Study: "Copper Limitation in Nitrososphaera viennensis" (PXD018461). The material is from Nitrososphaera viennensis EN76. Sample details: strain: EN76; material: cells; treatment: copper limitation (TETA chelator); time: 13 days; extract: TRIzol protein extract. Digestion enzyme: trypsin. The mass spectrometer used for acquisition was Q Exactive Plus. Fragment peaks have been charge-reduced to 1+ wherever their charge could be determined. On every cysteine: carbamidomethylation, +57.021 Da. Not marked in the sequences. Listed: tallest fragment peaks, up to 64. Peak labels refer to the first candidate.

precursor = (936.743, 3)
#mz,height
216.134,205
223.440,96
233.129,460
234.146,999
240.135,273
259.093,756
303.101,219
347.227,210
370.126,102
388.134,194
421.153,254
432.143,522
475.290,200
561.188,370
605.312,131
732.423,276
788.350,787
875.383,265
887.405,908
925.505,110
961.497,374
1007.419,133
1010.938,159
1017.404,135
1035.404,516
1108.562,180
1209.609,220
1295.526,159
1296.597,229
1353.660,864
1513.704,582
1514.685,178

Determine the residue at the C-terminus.
Lysine (K)

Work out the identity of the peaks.
234.146 -> y2, 347.227 -> y3, 475.290 -> y4, 732.423 -> y6, 961.497 -> y8, 1108.562 -> y9, 1209.609 -> y10, 605.312 -> y10++, 1353.660 -> y12, 1513.704 -> y13, 887.405 -> y15++, 1010.938 -> y17++, 303.101 -> b2, 432.143 -> b3, 561.188 -> b4, 788.350 -> b6, 875.383 -> b7, 1035.404 -> b8, 1295.526 -> b10, 216.134 -> y2-H2O, 1017.404 -> b8-H2O, 1007.419 -> a8, 259.093 -> internal-EE, 370.126 -> internal-EEE-H2O, 388.134 -> internal-EEE, 421.153 -> internal-CPY

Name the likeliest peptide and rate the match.
1. (ac)-MEEEKVSCPYCGSTFNDKEQLSK, 0.99

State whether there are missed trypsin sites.
2 (after K5 and K18).

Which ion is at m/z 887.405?
The signal at m/z 887.405 corresponds to y15++, namely the last 15 residues (PYCGSTFNDKEQLSK), charge 2+.